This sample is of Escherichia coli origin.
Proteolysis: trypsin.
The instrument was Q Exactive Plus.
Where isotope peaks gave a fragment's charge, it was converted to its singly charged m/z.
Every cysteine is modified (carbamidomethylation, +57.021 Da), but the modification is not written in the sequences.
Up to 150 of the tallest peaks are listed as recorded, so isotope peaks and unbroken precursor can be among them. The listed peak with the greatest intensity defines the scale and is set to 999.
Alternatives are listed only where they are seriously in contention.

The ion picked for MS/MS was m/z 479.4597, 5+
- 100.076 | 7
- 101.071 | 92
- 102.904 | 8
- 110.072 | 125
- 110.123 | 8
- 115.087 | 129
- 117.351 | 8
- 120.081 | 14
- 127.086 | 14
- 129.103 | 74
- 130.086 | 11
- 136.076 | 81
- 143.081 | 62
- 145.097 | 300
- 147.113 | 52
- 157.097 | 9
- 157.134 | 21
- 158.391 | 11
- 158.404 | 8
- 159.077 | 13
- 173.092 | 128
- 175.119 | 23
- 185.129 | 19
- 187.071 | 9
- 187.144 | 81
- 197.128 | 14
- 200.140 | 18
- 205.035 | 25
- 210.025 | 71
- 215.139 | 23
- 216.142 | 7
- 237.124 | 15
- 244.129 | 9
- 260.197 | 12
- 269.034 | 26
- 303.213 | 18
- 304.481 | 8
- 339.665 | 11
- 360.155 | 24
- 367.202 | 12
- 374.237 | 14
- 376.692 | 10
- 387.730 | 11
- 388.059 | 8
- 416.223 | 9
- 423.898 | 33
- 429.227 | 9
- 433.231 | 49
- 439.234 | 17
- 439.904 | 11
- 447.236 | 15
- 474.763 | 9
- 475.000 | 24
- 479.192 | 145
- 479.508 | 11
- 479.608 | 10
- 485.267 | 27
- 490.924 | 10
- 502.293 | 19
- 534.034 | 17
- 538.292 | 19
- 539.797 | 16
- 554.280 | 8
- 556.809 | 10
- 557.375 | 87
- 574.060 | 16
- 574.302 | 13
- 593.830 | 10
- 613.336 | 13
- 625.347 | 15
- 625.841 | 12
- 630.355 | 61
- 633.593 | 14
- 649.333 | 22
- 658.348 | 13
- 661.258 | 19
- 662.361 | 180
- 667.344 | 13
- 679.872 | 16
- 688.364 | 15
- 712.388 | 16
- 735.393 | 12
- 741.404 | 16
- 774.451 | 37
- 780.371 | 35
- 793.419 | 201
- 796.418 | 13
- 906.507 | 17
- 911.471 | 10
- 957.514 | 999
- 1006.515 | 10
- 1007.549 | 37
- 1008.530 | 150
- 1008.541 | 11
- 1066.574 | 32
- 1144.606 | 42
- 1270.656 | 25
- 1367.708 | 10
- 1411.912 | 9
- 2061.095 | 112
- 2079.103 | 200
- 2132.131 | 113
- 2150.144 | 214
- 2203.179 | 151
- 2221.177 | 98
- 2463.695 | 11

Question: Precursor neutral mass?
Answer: Using (m/z − 1.00728) × 5, the mass is 2392.262 Da.

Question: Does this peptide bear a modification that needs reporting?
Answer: No, there is none to report.

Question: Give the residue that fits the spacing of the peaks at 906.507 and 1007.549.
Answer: The difference is 101.042, which corresponds to threonine (T), residue mass 101.048.

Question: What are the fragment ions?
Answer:
m/z 147.113: y1
m/z 260.197: y2
m/z 374.237: y3
m/z 502.293: y4
m/z 630.355: y5
m/z 793.419: y6
m/z 906.507: y7
m/z 1007.549: y8
m/z 1144.606: y9
m/z 2079.103: y18
m/z 2150.144: y19
m/z 2221.177: y20
m/z 173.092: b2
m/z 244.129: b3
m/z 129.103: y1-H2O
m/z 130.086: y1-NH3
m/z 485.267: y4-NH3
m/z 613.336: y5-NH3
m/z 2061.095: y18-H2O
m/z 2132.131: y19-H2O
m/z 1066.574: y19-H2O²⁺
m/z 2203.179: y20-H2O
m/z 735.393: b15-H2O²⁺
m/z 145.097: a2
m/z 115.087: int. AA-CO
m/z 143.081: int. AA
m/z 157.134: int. AL-CO
m/z 159.077: int. TG
m/z 185.129: int. AL
m/z 187.071: int. AD
m/z 187.144: int. TL-CO
m/z 197.128: int. TL-H2O
m/z 215.139: int. TL
m/z 101.071: immonium Q
m/z 110.072: immonium H
m/z 136.076: immonium Y
m/z 216.142: int. TL iso1

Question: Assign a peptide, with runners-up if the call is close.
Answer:
- TAAAADRTGHALLHTLYQQNLK - confident, 99%

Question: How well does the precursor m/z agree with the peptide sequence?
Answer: +0.4 ppm, based on a calculated m/z of 479.4595.

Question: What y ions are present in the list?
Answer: y1, y2, y3, y4, y5, y6, y7, y8, y9, y18, y19 and y20.

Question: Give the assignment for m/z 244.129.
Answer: The identity of the m/z 244.129 peak is b3: the first 3 residues (TAA), charge 1+.